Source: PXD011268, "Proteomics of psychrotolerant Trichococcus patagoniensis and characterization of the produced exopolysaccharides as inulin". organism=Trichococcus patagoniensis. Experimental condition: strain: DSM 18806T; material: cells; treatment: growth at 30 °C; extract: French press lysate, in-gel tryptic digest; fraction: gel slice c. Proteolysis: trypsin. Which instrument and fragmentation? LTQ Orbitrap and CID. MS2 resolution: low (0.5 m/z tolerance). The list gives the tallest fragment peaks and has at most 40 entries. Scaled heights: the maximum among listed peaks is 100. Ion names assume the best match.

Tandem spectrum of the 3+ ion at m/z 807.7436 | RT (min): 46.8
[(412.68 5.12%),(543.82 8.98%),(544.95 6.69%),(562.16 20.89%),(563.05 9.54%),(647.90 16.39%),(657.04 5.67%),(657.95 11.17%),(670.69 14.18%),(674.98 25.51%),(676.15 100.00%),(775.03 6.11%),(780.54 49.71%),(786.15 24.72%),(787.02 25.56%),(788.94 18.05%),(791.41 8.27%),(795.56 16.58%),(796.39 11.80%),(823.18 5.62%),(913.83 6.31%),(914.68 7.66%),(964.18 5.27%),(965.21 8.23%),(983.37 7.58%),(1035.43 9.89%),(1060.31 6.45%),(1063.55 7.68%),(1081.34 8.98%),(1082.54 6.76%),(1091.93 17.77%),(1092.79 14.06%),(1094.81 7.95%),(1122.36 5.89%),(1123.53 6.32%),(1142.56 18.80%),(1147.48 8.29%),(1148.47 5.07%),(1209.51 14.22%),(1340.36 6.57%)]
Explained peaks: 1142.56 (y21++), 1091.93 (y20++), 1209.51 (y11), 670.69 (y12++), 1035.43 (y19++), 1081.34 (b10), 791.41 (b15-H2O++), 1063.55 (b10-H2O), 1340.36 (y12), 1122.36 (y10)
Likeliest peptide: HTIIM(ox)LAEGVMSGNEFAEKLSK (confidence 90%)
Calculated monoisotopic mass: 2420.2080 Da | Precursor mass error: +0.4 ppm | Share of listed intensity explained: 20% | Taxon: Trichococcus patagoniensis | Observed mass: 2420.209 Da